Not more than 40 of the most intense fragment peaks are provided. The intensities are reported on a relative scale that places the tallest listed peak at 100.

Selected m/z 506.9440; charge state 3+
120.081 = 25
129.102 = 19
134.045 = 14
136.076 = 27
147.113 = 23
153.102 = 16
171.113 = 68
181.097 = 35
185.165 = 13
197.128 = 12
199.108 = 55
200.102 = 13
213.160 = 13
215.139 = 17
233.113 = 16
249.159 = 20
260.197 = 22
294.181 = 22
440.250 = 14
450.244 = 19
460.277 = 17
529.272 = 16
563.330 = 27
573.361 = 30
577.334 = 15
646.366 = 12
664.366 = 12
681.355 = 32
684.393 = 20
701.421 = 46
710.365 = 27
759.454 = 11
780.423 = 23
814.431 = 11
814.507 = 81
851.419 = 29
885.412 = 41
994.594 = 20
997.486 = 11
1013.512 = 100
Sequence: VLEQLSGQSPVFSK
Conf.: 0.90
Modified residues: none
Calculated monoisotopic mass: 1517.8090 Da
Matched intensity: 11%
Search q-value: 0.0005
Neutral mass: 1517.810 Da
Assigned peaks:
y1 147.113
y5 577.334
y6 664.366
b2 213.160
y1-18 129.102
a2 185.165
immonium F 120.081

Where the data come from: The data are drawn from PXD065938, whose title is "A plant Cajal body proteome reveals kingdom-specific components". The specimen is from Nicotiana benthamiana. Recorded for this sample: material: leaf nuclear fractions and isolated Cajal bodies; extract: fluorescence-activated sorted nuclei and particles, crosslink reversed; method: label-free, Orbitrap Exploris 480, top20 HCD; pooled peak list. Enzyme used for proteolysis: trypsin. Fragment peaks have been charge-reduced to 1+ wherever their charge could be determined.